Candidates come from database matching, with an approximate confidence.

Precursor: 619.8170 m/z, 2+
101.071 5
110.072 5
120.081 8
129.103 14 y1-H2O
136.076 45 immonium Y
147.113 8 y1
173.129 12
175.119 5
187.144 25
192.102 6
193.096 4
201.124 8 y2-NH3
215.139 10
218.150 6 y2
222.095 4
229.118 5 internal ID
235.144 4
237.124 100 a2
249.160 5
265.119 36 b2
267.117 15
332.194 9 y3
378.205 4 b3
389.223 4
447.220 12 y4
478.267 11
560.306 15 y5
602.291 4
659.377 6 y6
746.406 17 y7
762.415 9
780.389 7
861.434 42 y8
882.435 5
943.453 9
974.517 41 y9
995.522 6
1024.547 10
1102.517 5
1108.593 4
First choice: TYIDSVIDNAK
Confidence in the match: confident, 99%
Modifications: none
Backbone bonds with an ion: 9 of 10
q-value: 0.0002
Source protein: Serine hydroxymethyltransferase 2 (glyA2, Q9KMP4)
Position in protein: 299-309
Protein's organism: Vibrio cholerae

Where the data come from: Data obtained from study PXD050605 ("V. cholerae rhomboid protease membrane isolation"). The sample under study is from Vibrio cholerae O1 biovar El Tor str. N16961. Recorded for this sample: strain: N16961; material: membrane fraction; fraction: gel band 10. For digestion, trypsin was used. Analysis was carried out on Orbitrap Fusion Lumos.